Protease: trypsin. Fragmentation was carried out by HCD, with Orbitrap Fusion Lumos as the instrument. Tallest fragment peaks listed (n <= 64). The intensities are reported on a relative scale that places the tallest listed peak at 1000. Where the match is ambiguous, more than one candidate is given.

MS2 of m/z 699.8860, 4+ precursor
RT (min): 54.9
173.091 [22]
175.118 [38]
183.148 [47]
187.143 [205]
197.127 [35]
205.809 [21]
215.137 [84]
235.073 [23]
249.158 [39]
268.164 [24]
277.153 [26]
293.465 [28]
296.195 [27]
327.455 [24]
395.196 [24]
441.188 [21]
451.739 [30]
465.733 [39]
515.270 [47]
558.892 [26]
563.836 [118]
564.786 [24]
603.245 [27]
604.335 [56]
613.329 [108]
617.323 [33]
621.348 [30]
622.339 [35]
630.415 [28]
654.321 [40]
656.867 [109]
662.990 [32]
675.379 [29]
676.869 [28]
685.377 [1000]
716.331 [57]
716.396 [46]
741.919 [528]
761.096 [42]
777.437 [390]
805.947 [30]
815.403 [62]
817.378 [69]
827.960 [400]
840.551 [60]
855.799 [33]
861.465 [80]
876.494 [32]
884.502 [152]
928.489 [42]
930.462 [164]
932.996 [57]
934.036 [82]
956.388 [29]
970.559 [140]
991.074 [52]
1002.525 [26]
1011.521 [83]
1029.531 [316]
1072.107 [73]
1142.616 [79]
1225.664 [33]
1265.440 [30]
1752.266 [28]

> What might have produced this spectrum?
* TLSSQHYLVITALGADRPGIVNTITR [0.99]

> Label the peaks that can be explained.
173.091 internal TA, 175.118 y1, 187.143 a2, 197.127 b2-H2O, 215.137 b2, 249.158 internal YL-CO, 268.164 internal PGI, 277.153 internal YL, 465.733 b8++, 515.270 b9++, 563.836 y10++, 604.335 y5, 613.329 b11-H2O++, 621.348 y11++, 622.339 b11++, 654.321 b6, 656.867 y12++, 676.869 y13-NH3++, 685.377 y13++, 741.919 y14++, 777.437 y15++, 817.378 b7, 827.960 y16++, 861.465 y24+++, 884.502 y17++, 930.462 b8, 934.036 y18++, 970.559 y9, 1011.521 b9-H2O, 1029.531 b9, 1072.107 y20++, 1142.616 b10